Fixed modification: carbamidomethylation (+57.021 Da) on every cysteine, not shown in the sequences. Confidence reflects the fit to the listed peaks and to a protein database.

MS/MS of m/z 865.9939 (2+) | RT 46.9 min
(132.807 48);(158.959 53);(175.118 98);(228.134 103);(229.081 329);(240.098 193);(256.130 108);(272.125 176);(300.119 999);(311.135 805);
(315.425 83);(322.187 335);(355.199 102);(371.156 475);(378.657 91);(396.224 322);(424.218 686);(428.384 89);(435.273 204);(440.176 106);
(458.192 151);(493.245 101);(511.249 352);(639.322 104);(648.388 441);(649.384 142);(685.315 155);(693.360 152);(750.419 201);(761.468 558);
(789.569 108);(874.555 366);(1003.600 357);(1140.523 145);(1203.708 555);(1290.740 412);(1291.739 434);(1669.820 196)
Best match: QQALSSLELLNVLFR
Assignment confidence: confident
PTMs: none
Mass error: +0.3 ppm
Intensity explained: 57%
From protein: Myb-binding protein 1A (MYBBP1A, Q9BQG0)
Location: 1080-1094
Precursor neutral mass: 1729.973 Da
Stretches of unproven order: Q1-L4, S6-L7, N11-V12
Assignments: 311.135 [b(3)-NH3]; 424.218 [b(4)-NH3]; 761.468 [y(6)]; 1203.708 [y(10)]; 648.388 [y(5)]; 1291.739 [y(11) M+1]; 1290.740 [y(11)]; 874.555 [y(7)]; 1003.600 [y(8)]; 511.249 [b(5)-NH3]; 322.187 [y(2)]; 435.273 [y(3)]; 240.098 [b(2)-NH3]; 228.134 [internal LN]; 175.118 [y(1)]

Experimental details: The biological source of the sample is Homo sapiens. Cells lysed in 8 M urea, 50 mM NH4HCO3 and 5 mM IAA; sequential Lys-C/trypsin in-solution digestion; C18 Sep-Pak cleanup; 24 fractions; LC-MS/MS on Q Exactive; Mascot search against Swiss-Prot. Recorded for this sample: run type: fraction series; strain: Hep3B; material: cells; health: hepatocellular carcinoma; method: Q Exactive, data-dependent LC-MS/MS; fraction: fraction 21. Frag. method: HCD.